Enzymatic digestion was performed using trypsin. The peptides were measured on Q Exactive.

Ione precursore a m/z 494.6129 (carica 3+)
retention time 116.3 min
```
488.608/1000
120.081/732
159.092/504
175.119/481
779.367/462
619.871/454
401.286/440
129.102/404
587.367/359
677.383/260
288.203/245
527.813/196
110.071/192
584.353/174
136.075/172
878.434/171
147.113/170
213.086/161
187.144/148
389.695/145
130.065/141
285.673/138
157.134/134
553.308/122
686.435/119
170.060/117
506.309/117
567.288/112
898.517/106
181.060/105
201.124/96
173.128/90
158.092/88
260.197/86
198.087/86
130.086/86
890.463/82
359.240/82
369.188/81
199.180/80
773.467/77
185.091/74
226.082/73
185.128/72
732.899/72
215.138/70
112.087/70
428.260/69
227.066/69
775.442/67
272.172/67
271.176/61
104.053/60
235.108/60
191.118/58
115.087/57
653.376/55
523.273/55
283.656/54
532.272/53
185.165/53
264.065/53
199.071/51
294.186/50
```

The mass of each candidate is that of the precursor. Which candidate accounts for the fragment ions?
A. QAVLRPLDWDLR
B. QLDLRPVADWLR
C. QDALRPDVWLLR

QDALRPDVWLLR, labeled C. Count the b and y ions that match: 3 for A, 3 for B and 11 for C.

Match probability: 99%
Peak labels:
Imm-R-NH3	112.087
internal AL-CO	157.134
y1-NH3+	158.092
Imm-W	159.092
y1+	175.119
internal PD-CO	185.091
internal AL	185.128
internal PD	213.086
b2-H2O+	226.082
b2-NH3+	227.066
y2-NH3+	271.176
b5-H2O++	283.656
y4-NH3++	285.673
y2+	288.203
y4++	294.186
internal RPD	369.188
b7-H2O++	389.695
y3+	401.286
prec-H2O+++	488.608
y8++	527.813
b9-H2O++	532.272
b5-NH3+	567.288
y9++	584.353
y4+	587.367
y10++	619.871
y11++	677.383
y5+	686.435
b7-NH3+	779.367
b8-NH3+	878.434
y7+	898.517